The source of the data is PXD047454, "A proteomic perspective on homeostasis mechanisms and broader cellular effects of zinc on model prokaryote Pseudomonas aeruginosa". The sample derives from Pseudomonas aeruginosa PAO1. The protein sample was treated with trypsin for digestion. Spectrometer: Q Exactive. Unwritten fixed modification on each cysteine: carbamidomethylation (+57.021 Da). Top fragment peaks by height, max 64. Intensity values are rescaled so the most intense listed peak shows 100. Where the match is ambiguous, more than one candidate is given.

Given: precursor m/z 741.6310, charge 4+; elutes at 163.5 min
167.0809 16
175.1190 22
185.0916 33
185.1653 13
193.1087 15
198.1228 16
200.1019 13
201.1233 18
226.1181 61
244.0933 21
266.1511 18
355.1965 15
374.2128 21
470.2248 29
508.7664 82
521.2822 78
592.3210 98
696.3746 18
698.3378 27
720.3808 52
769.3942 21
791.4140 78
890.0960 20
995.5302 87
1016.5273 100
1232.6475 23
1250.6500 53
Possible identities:
  LGFAVAHAIDPSAPSVADLDPQAQAFAQR	90%
PTMs: none; Precursor mass error: +0.4 ppm; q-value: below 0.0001; From protein: NADH-quinone oxidoreductase subunit G (nuoG, Q9I0J6); Location: 454-482; Precursor neutral mass: 2962.495 Da; Stretches of unproven order: L1-H7, A8-D10, P11-A13, P14-D20, P21-Q22, A27-Q28
Annotated peaks:
167.0809 → PS-H2O internal
175.1190 → y1
185.0916 → PS internal
198.1228 → PQ-CO internal
200.1019 → QA internal
226.1181 → PQ internal
355.1965 → APSV internal
374.2128 → y3
470.2248 → PSVAD internal
508.7664 → y9++
521.2822 → y4
592.3210 → y5
696.3746 → b7
720.3808 → y6
791.4140 → y7
995.5302 → b10
1016.5273 → y9
1232.6475 → b13-H2O
1250.6500 → b13